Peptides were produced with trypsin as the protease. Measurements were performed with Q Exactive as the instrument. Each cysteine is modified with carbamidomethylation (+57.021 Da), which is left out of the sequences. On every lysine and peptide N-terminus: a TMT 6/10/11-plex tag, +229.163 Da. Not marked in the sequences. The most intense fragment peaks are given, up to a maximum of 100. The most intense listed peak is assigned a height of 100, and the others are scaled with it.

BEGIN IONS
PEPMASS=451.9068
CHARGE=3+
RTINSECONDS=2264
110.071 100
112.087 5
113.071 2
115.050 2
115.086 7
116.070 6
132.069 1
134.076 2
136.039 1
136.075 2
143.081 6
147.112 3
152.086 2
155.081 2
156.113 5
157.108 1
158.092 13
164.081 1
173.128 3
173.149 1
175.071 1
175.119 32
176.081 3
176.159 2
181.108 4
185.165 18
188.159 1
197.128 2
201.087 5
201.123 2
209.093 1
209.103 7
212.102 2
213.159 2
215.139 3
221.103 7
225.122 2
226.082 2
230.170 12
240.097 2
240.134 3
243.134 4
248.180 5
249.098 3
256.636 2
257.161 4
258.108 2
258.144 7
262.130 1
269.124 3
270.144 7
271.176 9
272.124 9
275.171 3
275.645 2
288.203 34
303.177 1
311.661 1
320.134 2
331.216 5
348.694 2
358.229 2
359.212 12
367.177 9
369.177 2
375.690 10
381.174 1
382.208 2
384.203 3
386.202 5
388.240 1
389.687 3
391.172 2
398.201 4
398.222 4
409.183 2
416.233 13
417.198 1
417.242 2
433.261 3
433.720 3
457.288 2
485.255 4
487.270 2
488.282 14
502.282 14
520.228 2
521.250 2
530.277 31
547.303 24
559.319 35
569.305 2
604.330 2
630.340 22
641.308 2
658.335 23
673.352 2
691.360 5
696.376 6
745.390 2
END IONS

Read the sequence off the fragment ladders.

The uncharged mass of the precursor at m/z 451.9068 (3+) is 1352.699 Da.

y series, C-terminal end first, starting from the mass of water plus a proton (19.018):
y1 175.119: +156.101 = R
y2 288.203: +113.084 = L/I
y3 417.242: +129.039 = E
y4 488.282: +71.040 = A
y5 559.319: +71.037 = A
y6 696.376: +137.057 = H
From the last y ion to the intact peptide (MH+): 657.33 = a gap, left open

b series, N-terminal end first, starting from the mass of a proton (1.007):
b1 359.212: +358.205 = E with the terminal +229.16
b2 416.233: +57.021 = G
b3 530.277: +114.044 = N
b4 658.335: +128.058 = Q

Sequence matched: EGNQHAAELR (theoretical mass 1352.700 Da). The masses do not tell L from I, so that choice is not read from the ladders.

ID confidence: secure, 99%
Explained peaks:
175.119 y1
288.203 y2
417.242 y3
488.282 y4
559.319 y5
696.376 y6
348.694 y6^2
359.212 b1
416.233 b2
530.277 b3
658.335 b4
398.201 b5^2
433.720 b6^2
157.108 y1-18
158.092 y1-17
271.176 y2-17
398.222 b2-18
641.308 b4-17
389.687 b5-17^2
331.216 a1
388.240 a2
502.282 a3
630.340 a4
115.086 int(AA-28)
143.081 int(AA)
181.108 int(HA-28)
201.087 int(AE)
209.103 int(HA)
215.139 int(EL-28)
225.122 int(EL-18)
243.134 int(EL)
272.124 int(AAE)
409.183 int(HAAE)
110.071 H immonium
112.087 R-17 immonium
230.170 cleaved tag